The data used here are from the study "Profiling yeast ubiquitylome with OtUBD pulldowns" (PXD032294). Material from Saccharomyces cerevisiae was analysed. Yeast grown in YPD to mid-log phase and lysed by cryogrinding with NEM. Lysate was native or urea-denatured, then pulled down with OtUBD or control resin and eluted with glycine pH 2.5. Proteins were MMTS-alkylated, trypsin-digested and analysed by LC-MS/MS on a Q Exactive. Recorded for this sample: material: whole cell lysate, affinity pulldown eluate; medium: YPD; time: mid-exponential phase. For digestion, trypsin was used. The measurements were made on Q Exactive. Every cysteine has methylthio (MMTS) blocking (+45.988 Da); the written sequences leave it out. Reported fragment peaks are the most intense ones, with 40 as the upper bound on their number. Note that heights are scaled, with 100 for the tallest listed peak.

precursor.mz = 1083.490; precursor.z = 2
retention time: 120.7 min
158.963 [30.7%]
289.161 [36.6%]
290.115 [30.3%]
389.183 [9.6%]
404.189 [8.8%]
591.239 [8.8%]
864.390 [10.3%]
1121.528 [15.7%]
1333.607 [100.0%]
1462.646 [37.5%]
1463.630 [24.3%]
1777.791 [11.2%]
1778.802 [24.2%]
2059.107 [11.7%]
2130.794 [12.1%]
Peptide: TGMVSDIEPDGTVTMLDDNR
Assignment confidence: 0.90
Theoretical neutral mass: 2164.9616 Da
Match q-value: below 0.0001
Measured neutral mass: 2164.965 Da
Fragment assignments: 1333.607 y12, 1462.646 y13, 289.161 y2, 290.115 b3, 1121.528 y10, 1777.791 y16, 864.390 y7, 389.183 b4, 404.189 y3, 591.239 b6